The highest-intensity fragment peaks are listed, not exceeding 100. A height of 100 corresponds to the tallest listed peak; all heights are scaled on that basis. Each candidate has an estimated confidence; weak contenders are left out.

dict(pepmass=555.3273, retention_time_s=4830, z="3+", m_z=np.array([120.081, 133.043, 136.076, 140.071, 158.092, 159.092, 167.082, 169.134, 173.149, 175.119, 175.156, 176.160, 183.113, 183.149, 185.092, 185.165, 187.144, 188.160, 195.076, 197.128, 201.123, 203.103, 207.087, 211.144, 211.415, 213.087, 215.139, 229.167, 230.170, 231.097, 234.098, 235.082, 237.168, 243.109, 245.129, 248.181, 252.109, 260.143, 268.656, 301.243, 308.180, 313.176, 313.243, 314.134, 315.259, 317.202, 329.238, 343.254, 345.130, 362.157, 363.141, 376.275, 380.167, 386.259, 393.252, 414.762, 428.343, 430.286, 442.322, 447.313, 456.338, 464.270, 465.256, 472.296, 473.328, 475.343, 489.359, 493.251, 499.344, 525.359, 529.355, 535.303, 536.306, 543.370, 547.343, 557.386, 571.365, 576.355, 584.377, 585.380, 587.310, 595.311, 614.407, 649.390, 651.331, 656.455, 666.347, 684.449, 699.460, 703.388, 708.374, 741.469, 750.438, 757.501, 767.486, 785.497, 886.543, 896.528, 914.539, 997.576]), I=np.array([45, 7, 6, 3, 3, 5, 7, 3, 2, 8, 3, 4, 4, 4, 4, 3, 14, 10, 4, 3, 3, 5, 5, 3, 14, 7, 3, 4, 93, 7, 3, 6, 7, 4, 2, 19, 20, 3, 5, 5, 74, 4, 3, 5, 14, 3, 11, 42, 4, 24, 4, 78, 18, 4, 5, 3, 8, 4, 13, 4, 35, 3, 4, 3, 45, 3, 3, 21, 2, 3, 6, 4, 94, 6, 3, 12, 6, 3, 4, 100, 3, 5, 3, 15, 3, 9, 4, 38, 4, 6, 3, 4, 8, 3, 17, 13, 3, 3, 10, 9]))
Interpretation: [TMT6plex]-LIEVTETIC[Carbamidomethyl]K[TMT6plex], probability 99%
Error: -1.9 ppm | Intensity explained: 55% | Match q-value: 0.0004 | From protein: Protein canopy homolog 3 (Cnpy3, Q9DAU1) | Residues: 96-105 | Organism: Mus musculus | Neutral mass: 1662.960 Da | Residues the ladder does not order: none
Peak identities:
* 376.275 = y1
* 536.306 = y2
* 268.656 = y2++
* 649.390 = y3
* 750.438 = y4
* 343.254 = b1
* 456.338 = b2
* 585.380 = b3
* 684.449 = b4
* 785.497 = b5
* 914.539 = b6
* 260.143 = y2-NH3++
* 767.486 = b5-H2O
* 896.528 = b6-H2O
* 997.576 = b7-H2O
* 315.259 = a1
* 428.343 = a2
* 557.386 = a3
* 656.455 = a4
* 757.501 = a5
* 886.543 = a6
* 183.113 = internal-VT-H2O
* 187.144 = internal-TI-CO
* 197.128 = internal-TI-H2O
* 201.123 = internal-VT
* 203.103 = internal-TE-CO
* 213.087 = internal-TE-H2O
* 215.139 = internal-TI
* 231.097 = internal-TE
* 133.043 = C(cam) immonium
* 230.170 = cleaved tag

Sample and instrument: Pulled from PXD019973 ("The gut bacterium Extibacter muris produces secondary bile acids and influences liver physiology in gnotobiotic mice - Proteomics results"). The sample comes from Mus musculus. Sample details: material: liver. Digested with trypsin. Note that the instrument was Q Exactive HF.